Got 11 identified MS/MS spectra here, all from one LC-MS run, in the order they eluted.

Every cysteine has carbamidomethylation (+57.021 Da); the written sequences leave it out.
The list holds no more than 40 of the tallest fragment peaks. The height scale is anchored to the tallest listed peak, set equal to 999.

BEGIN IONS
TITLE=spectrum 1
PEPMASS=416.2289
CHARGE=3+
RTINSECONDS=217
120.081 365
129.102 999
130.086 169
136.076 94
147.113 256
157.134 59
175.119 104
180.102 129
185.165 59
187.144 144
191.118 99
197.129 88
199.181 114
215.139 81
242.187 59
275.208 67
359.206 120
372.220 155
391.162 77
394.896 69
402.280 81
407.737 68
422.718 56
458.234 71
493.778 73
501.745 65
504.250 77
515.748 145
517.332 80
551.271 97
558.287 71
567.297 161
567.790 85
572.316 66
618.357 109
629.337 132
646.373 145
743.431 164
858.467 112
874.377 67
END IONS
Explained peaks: 147.113 (y1+ +K) | 275.208 (y2+ +K) | 517.332 (y4+ +EL) | 646.373 (y5+ +E) | 743.431 (y6+ +P) | 372.220 (y6++) | 858.467 (y7+ +D) | 493.778 (y8++ +K) | 567.297 (y9++ +M[Oxidation]) | 504.250 (b4+) | 129.102 (y1-H2O+) | 130.086 (y1-NH3+) | 558.287 (y9-H2O++) | 197.129 (b2-CH4SO+) | 394.896 (prec-CH4SO+++) | 391.162 (internal-M[Oxidation]KD)
Possible identities:
  LM[Oxidation]KDPEELKK	0.99
Modifications: oxidation on M2
Chemical formula: C54H95N13O18S
Error: +0.8 ppm
Cleavages seen: 8 of 9

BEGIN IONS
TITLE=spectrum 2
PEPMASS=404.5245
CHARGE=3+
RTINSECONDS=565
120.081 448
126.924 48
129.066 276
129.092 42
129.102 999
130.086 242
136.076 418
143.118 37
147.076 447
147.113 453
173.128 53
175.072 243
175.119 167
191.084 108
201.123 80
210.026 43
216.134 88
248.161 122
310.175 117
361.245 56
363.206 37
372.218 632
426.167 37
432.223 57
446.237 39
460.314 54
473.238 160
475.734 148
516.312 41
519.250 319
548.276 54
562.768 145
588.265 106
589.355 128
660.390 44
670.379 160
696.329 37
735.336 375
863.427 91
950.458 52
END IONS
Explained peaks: 147.113 (y1+ +K) | 310.175 (y2+ +Y) | 473.238 (y3+ +Y) | 588.265 (y4+ +D) | 735.336 (y5+ +F) | 863.427 (y6+ +K) | 432.223 (y6++) | 950.458 (y7+ +S) | 475.734 (y7++) | 519.250 (y8++ +S) | 562.768 (y9++ +S) | 175.072 (b2+ +SS) | 129.102 (y1-H2O+) | 130.086 (y1-NH3+) | 147.076 (a2+) | 216.134 (internal-SK) | 426.167 (internal-FDY) | 120.081 (immonium F) | 136.076 (immonium Y)
Possible identities:
  SSSSKFDYYK	0.99
Modifications: none
Chemical formula: C55H78N12O19
Error: +0.9 ppm
Cleavages seen: 9 of 9

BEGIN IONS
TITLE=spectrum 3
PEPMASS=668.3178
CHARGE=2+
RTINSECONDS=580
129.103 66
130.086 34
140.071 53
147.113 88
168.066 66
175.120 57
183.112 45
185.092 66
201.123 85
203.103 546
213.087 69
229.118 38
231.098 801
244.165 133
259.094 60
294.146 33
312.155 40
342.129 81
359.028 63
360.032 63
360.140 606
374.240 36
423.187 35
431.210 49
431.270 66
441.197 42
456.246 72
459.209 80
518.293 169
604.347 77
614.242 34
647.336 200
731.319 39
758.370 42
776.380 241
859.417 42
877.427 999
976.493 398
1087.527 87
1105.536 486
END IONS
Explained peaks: 147.113 (y1+ +K) | 374.240 (y4+ +GAV) | 518.293 (y6+ +SG) | 647.336 (y7+ +E) | 776.380 (y8+ +E) | 877.427 (y9+ +T) | 976.493 (y10+ +V) | 1105.536 (y11+ +E) | 231.098 (b2+ +TE) | 360.140 (b3+ +E) | 459.209 (b4+ +V) | 129.103 (y1-H2O+) | 130.086 (y1-NH3+) | 758.370 (y8-H2O+) | 859.417 (y9-H2O+) | 1087.527 (y11-H2O+) | 213.087 (b2-H2O+) | 342.129 (b3-H2O+) | 441.197 (b4-H2O+) | 203.103 (a2+) | 183.112 (internal-VT-H2O) | 201.123 (internal-VT) | 229.118 (internal-EV) | 259.094 (internal-EE)
Possible identities:
  TEEVTEESGGAVK	0.99
Modifications: none
Chemical formula: C54H90N14O25
Error: +0.7 ppm
Cleavages seen: 8 of 12

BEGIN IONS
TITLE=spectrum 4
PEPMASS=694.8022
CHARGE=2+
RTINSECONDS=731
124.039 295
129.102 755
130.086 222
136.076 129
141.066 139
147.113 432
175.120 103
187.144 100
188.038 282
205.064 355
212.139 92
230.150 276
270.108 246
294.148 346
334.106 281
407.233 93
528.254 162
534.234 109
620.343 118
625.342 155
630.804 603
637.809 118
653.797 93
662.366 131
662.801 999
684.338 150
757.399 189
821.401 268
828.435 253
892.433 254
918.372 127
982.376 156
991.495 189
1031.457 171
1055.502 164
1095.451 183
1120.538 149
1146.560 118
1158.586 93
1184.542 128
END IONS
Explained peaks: 147.113 (y1+ +K) | 294.148 (y2+ +M[Oxidation]) | 407.233 (y3+ +L) | 684.338 (y5+ +NY) | 821.401 (y6+ +H) | 892.433 (y7+ +A) | 1055.502 (y8+ +Y) | 528.254 (y8++) | 1184.542 (y9+ +E) | 205.064 (b2+ +GM[Oxidation]) | 334.106 (b3+ +E) | 982.376 (b8+) | 1095.451 (b9+ +L) | 129.102 (y1-H2O+) | 130.086 (y1-NH3+) | 230.150 (y2-CH4SO+) | 620.343 (y5-CH4SO+) | 757.399 (y6-CH4SO+) | 828.435 (y7-CH4SO+) | 991.495 (y8-CH4SO+) | 1120.538 (y9-CH4SO+) | 141.066 (b2-CH4SO+) | 270.108 (b3-CH4SO+) | 918.372 (b8-CH4SO+) | 1031.457 (b9-CH4SO+) | 662.801 (prec-CH4SO++) | 136.076 (immonium Y)
Possible identities:
  GM[Oxidation]EYAHNYLM[Oxidation]K	0.99
Modifications: oxidation on M2 and oxidation on M10
Chemical formula: C60H89N15O19S2
Error: -0.2 ppm
Cleavages seen: 8 of 10

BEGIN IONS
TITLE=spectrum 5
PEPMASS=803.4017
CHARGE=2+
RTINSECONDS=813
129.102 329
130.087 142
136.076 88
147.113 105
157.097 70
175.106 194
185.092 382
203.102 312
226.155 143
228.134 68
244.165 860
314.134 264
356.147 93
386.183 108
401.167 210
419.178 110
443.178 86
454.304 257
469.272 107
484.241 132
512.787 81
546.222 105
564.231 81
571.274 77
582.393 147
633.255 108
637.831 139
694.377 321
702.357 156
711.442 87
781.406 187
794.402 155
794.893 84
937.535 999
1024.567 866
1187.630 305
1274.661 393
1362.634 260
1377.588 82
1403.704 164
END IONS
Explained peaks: 147.113 (y1+ +K) | 244.165 (y2+ +P) | 454.304 (y4+ +PI) | 582.393 (y5+ +K) | 711.442 (y6+ +E) | 937.535 (y8+ +PE) | 469.272 (y8++) | 1024.567 (y9+ +S) | 512.787 (y9++) | 1187.630 (y10+ +Y) | 1274.661 (y11+ +S) | 637.831 (y11++) | 1403.704 (y12+ +E) | 702.357 (y12++) | 203.102 (b2+ +TT) | 419.178 (b4+ +ES) | 1362.634 (b12+) | 129.102 (y1-H2O+) | 130.087 (y1-NH3+) | 226.155 (y2-H2O+) | 185.092 (b2-H2O+) | 314.134 (b3-H2O+) | 401.167 (b4-H2O+) | 564.231 (b5-H2O+) | 175.106 (a2+) | 794.402 (prec-H2O++) | 794.893 (prec-NH3++) | 356.147 (internal-PEE) | 443.178 (internal-SPEE) | 484.241 (internal-PEEK) | 694.377 (internal-PEEKPI) | 136.076 (immonium Y)
Possible identities:
  TTESYSPEEKPIPK	0.99
Modifications: none
Chemical formula: C71H112N16O26
Error: -2.8 ppm
Cleavages seen: 10 of 13

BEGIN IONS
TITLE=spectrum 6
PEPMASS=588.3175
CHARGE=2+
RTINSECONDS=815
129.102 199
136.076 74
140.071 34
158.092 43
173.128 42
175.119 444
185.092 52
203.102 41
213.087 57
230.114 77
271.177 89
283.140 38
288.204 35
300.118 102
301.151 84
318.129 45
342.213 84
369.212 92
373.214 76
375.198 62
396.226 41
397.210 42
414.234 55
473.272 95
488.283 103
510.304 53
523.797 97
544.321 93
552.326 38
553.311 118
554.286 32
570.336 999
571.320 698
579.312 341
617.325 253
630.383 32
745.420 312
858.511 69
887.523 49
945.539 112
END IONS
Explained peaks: 175.119 (y1+ +R) | 375.198 (y3+ +AE) | 488.283 (y4+ +I) | 617.325 (y5+ +E) | 745.420 (y6+ +K) | 373.214 (y6++) | 858.511 (y7+ +I) | 945.539 (y8+ +S) | 473.272 (y8++) | 523.797 (y9++ +T) | 318.129 (b3+ +ETS) | 158.092 (y1-NH3+) | 213.087 (b2-H2O+) | 300.118 (b3-H2O+) | 203.102 (a2+) | 579.312 (prec-H2O++)
Possible identities:
  ETSIKEIAER	0.99
Modifications: none
Chemical formula: C49H86N14O19
Error: +0.9 ppm
Cleavages seen: 8 of 9

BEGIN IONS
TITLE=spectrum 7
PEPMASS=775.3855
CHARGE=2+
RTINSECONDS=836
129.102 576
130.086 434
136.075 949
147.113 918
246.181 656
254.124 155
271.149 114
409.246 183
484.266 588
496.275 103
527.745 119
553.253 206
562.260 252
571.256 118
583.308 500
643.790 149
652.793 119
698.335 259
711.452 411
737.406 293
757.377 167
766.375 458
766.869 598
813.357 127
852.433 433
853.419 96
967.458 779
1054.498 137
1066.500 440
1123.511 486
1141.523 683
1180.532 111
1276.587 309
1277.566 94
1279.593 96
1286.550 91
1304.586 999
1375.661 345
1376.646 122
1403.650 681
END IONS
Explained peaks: 147.113 (y1+ +K) | 246.181 (y2+ +V) | 409.246 (y3+ +Y) | 496.275 (y4+ +S) | 583.308 (y5+ +S) | 698.335 (y6+ +D) | 813.357 (y7+ +D) | 1066.500 (y10+ +PGV) | 1180.532 (y11+ +N) | 1279.593 (y12+ +V) | 271.149 (b2+ +NR) | 484.266 (b4+ +VN) | 737.406 (b7+ +PGV) | 852.433 (b8+ +D) | 967.458 (b9+ +D) | 1054.498 (b10+ +S) | 527.745 (b10++) | 1141.523 (b11+ +S) | 571.256 (b11++) | 1304.586 (b12+ +Y) | 652.793 (b12++) | 1403.650 (b13+ +V) | 129.102 (y1-H2O+) | 130.086 (y1-NH3+) | 254.124 (b2-NH3+) | 1123.511 (b11-H2O+) | 562.260 (b11-H2O++) | 643.790 (b12-H2O++) | 1276.587 (a12+) | 1375.661 (a13+) | 766.375 (prec-H2O++) | 766.869 (prec-NH3++) | 136.075 (immonium Y)
Possible identities:
  NRVNPGVDDSSYVK	0.99
Modifications: none
Chemical formula: C65H104N20O24
Error: +2.1 ppm
Cleavages seen: 10 of 13

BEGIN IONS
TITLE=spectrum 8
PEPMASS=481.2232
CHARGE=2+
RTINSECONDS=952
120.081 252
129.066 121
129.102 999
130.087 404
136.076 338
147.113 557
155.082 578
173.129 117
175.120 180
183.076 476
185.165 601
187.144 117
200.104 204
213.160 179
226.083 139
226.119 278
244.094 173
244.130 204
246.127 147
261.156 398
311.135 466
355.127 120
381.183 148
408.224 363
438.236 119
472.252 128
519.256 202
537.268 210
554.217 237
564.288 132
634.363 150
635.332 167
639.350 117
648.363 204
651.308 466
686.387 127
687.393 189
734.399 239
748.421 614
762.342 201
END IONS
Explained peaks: 147.113 (y1+ +K) | 261.156 (y2+ +N) | 408.224 (y3+ +F) | 537.268 (y4+ +E) | 651.308 (y5+ +N) | 183.076 (b2+ +[Gln->pyro-Glu]-QA) | 311.135 (b3+ +Q) | 554.217 (b5+ +NE) | 129.102 (y1-H2O+) | 130.087 (y1-NH3+) | 244.130 (y2-NH3+) | 519.256 (y4-H2O+) | 762.342 (y6-NH3+) | 381.183 (y6-H2O++) | 155.082 (a2+) | 200.104 (internal-AQ) | 226.083 (internal-NE-H2O) | 244.094 (internal-NE) | 120.081 (immonium F)
Possible identities:
  [Gln->pyro-Glu]-QAQNEFNK	0.99
Modifications: cyclisation to pyroglutamate on the N-terminus
Chemical formula: C41H60N12O15
Error: +1.8 ppm
Cleavages seen: 6 of 7

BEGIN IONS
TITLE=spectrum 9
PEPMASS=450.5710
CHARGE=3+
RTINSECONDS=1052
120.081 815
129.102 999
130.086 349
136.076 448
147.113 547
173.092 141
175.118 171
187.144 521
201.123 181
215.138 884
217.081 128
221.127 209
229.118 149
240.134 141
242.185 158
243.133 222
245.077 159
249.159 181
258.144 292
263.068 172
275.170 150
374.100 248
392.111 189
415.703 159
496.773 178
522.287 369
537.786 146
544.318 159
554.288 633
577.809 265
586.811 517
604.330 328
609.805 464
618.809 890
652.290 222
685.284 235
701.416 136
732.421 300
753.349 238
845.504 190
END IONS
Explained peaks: 147.113 (y1+ +K) | 275.170 (y2+ +Q) | 604.330 (y5+ +SEL) | 732.421 (y6+ +K) | 845.504 (y7+ +I) | 496.773 (y8++ +M[Oxidation]) | 554.288 (y9++ +D) | 618.809 (y10++ +E) | 243.133 (b2+ +LE) | 129.102 (y1-H2O+) | 130.086 (y1-NH3+) | 258.144 (y2-NH3+) | 522.287 (y9-CH4SO++) | 586.811 (y10-CH4SO++) | 609.805 (y10-H2O++) | 215.138 (a2+) | 217.081 (internal-SE) | 242.185 (internal-IK) | 245.077 (internal-ED) | 263.068 (internal-DM[Oxidation]) | 374.100 (internal-EDM[Oxidation]-H2O) | 392.111 (internal-EDM[Oxidation])
Possible identities:
  LEDM[Oxidation]IKSELQK	0.99
Modifications: oxidation on M4
Chemical formula: C57H100N14O21S
Error: +0.3 ppm
Cleavages seen: 8 of 10

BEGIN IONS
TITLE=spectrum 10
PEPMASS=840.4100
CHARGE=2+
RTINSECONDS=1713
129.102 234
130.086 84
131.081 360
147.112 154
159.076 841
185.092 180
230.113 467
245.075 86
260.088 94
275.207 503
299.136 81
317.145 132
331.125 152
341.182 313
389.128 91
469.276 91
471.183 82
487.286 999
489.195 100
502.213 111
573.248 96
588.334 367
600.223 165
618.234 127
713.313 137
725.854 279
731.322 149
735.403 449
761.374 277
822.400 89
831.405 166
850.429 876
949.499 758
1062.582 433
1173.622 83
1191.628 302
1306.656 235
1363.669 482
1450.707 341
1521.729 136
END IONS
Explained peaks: 147.112 (y1+ +K) | 275.207 (y2+ +K) | 487.286 (y4+ +PD) | 588.334 (y5+ +T) | 735.403 (y6+ +F) | 850.429 (y7+ +D) | 949.499 (y8+ +V) | 1062.582 (y9+ +L) | 1191.628 (y10+ +E) | 1306.656 (y11+ +D) | 1363.669 (y12+ +G) | 1450.707 (y13+ +S) | 725.854 (y13++) | 1521.729 (y14+ +A) | 761.374 (y14++) | 159.076 (b2+ +SA) | 230.113 (b3+ +A) | 317.145 (b4+ +S) | 489.195 (b6+ +GD) | 618.234 (b7+ +E) | 731.322 (b8+ +L) | 129.102 (y1-H2O+) | 130.086 (y1-NH3+) | 469.276 (y4-H2O+) | 1173.622 (y10-H2O+) | 299.136 (b4-H2O+) | 471.183 (b6-H2O+) | 600.223 (b7-H2O+) | 713.313 (b8-H2O+) | 131.081 (a2+) | 831.405 (prec-H2O++) | 245.075 (internal-DE) | 260.088 (internal-SGD) | 331.125 (internal-ASGD) | 341.182 (internal-PDK) | 389.128 (internal-SGDE)
Possible identities:
  SAASGDELVDFTPDKK	0.99
Modifications: none
Chemical formula: C72H114N18O28
Error: +0.3 ppm
Cleavages seen: 13 of 15

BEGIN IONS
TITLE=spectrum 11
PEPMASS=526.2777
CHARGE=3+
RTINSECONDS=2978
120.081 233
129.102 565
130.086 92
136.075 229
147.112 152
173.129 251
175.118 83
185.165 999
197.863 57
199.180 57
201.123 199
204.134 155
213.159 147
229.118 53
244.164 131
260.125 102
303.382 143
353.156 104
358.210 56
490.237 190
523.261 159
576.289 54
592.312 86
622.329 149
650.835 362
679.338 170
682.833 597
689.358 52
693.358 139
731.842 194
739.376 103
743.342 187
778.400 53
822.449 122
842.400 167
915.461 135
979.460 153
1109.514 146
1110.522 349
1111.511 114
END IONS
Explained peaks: 147.112 (y1+ +K) | 204.134 (y2+ +G) | 743.342 (y7+) | 842.400 (y8+ +V) | 979.460 (y9+ +H) | 490.237 (y9++) | 682.833 (y14++) | 739.376 (y15++ +I) | 213.159 (b2+ +VI) | 129.102 (y1-H2O+) | 130.086 (y1-NH3+) | 679.338 (y7-CH4SO+) | 650.835 (y14-CH4SO++) | 185.165 (a2+) | 120.081 (immonium F)
Possible identities:
  VIGASGIHVGTM[Oxidation]SFGK	0.90
Modifications: oxidation on M12
Chemical formula: C69H113N19O21S
Error: +2.1 ppm
Cleavages seen: 7 of 15

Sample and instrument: enzyme=trypsin. The method of fragmentation was HCD.